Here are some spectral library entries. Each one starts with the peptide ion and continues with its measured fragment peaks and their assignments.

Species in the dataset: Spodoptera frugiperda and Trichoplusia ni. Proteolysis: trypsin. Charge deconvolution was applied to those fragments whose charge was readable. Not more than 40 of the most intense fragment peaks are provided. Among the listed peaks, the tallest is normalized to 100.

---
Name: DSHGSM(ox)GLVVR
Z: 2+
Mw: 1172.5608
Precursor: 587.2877
ms2:
  110.072: 100  # H immonium
  120.081: 8
  129.102: 11
  130.087: 9
  147.113: 8
  175.119: 35  # y(1)+
  185.092: 6
  187.072: 6
  195.088: 19
  221.128: 41
  225.098: 12
  249.123: 19
  257.162: 7  # y(2)-NH3+
  278.125: 7
  292.104: 8
  304.105: 21
  320.160: 10
  322.115: 24  # b(3)-H2O+
  340.125: 17  # b(3)+
  397.146: 8  # b(4)+
  447.218: 6
  543.362: 12  # y(5)+
  626.399: 11  # y(6)-CH4SO+
  647.328: 7
  713.430: 26  # y(7)-CH4SO+
  742.346: 9
  748.376: 10
  770.452: 100  # y(8)-CH4SO+
  777.430: 7  # y(7)+
  834.450: 30  # y(8)+
  877.418: 8
  889.502: 10
  907.511: 55  # y(9)-CH4SO+
  926.469: 8
  971.511: 31  # y(9)+
  994.543: 8  # y(10)-CH4SO+
  1058.541: 6  # y(10)+
  1091.560: 10
  1109.570: 23
  1173.567: 28  # p+
ID confidence: secure, 99%

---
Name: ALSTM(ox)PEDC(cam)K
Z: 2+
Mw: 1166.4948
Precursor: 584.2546
ms2:
  110.072: 100
  120.081: 10
  129.102: 38  # y(1)-H2O+
  130.086: 16  # y(1)-NH3+
  136.076: 47
  146.063: 9
  147.113: 27  # y(1)+
  157.134: 96  # a(2)+
  171.076: 9  # internal ST-H2O
  175.119: 16
  185.129: 33  # b(2)+
  189.087: 9  # internal ST
  191.085: 11
  201.070: 7
  217.082: 9
  219.080: 10
  283.144: 8
  307.143: 54  # y(2)+
  318.112: 8
  323.170: 7
  327.167: 11
  330.110: 8
  342.129: 15  # internal PED
  422.170: 18  # y(3)+
  430.187: 15
  448.198: 18
  460.233: 12
  502.160: 7  # internal PEDC(cam)
  572.341: 14
  573.341: 17
  622.367: 11
  630.253: 7  # y(5)-H2O+
  648.265: 94  # y(5)+
  719.420: 55
  731.300: 13  # y(6)-CH4SO+
  795.304: 11  # y(6)+
  818.443: 10
  858.433: 11
  919.381: 26  # y(8)-CH4SO+
  983.378: 16  # y(8)+
ID confidence: secure, 99%